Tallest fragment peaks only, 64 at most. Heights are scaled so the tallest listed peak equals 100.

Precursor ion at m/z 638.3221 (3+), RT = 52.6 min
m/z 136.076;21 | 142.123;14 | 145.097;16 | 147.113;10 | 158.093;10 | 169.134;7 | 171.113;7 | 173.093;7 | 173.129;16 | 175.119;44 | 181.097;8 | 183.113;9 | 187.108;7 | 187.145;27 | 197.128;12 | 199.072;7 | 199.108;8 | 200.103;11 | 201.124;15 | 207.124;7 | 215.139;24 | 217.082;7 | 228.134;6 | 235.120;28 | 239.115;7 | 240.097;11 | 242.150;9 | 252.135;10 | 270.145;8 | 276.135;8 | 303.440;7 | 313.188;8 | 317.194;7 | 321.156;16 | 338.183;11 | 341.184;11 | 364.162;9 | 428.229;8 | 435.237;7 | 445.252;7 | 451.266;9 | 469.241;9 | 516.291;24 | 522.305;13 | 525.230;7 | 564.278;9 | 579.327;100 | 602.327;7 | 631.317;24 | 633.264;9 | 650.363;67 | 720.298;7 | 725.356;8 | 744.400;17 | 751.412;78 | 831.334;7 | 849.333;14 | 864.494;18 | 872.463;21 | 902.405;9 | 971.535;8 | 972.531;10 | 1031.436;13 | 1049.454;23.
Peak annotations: y1+ = 175.119; y2+ = 338.183; y3+ = 451.266; y4+ = 522.305; y5+ = 579.327; y6+ = 650.363; y7+ = 751.412; y8+ = 864.494; b2+ = 201.124; b4+ = 435.237; b5+ = 564.278; b10+ = 1049.454; b10++ = 525.230; y1-NH3+ = 158.093; y2-NH3+ = 321.156; b2-H2O+ = 183.113; b9-H2O+ = 902.405; b10-H2O+ = 1031.436; a2+ = 173.129; int(TA-CO) = 145.097; int(TA) = 173.093; int(LT-CO) = 187.145; int(LT-H2O) = 197.128; int(SE-H2O) = 199.072; int(AGA) = 200.103; int(PH-CO) = 207.124; int(LT) = 215.139; int(SE) = 217.082; int(PH) = 235.120; int(GAL) = 242.150; int(AGAL) = 313.188; int(PHE) = 364.162; int(PHEGPD) = 633.264; immonium Y = 136.076
Candidates, best first:
1. LSPHEGPDSELTAGALYR: secure
PTMs: none
Calculated monoisotopic mass: 1911.9327 Da
Error: +6.2 ppm
Intensity explained: 69%
Cleavages seen: 11 of 17
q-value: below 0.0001
Organism: Felis catus
Residues the ladder does not order: L1-S2, P3-H4, G6-E10

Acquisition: This one is from Felis catus. The sample was digested using trypsin. Mass spectrometer Q Exactive HF, fragmentation HCD.